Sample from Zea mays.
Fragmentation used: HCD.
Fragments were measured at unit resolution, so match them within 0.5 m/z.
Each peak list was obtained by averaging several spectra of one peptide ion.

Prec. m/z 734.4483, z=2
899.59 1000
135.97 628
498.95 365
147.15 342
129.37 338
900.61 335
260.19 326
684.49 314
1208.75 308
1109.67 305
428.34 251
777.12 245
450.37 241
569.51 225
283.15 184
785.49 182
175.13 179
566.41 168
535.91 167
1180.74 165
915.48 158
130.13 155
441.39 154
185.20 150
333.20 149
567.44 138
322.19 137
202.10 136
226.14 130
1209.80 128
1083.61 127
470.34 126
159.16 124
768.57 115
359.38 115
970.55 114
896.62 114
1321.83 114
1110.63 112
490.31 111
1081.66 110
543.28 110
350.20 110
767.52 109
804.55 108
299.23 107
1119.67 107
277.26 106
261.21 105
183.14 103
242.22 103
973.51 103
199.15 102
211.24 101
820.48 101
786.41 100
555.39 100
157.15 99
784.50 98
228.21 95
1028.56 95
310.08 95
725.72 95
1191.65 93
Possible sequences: {"RLSIVDTNPLVLK": "near certain"}
Modifications: none
Elemental formula: C66H118N18O19
Monoisotopic mass: 1466.8821 Da
Bonds covered: 8 of 12
Residues whose order the peaks leave open: R1-I4, N8-P9
Fragment ions:
mz,ion
899.59,y(8)
498.95,b(9)^2
147.15,y(1)
900.61,y(8)+i
260.19,y(2)
684.49,b(6)
1208.75,b(11)
1109.67,b(10)
450.37,y(8)^2 or b(8)^2
569.51,y(5) or b(5)
785.49,b(7)
1180.74,y(11)-18 or a(11)
1209.80,b(11)+i
470.34,b(4)
768.57,b(7)-17
359.38,y(3)
1321.83,b(12)
1110.63,b(10)+i
1081.66,a(10)
767.52,b(7)-18 or y(7)-17
242.22,a(2) or y(2)-18
786.41,b(7)+i
555.39,b(10)^2
784.50,y(7)
725.72,p-18^2
1191.65,b(11)-17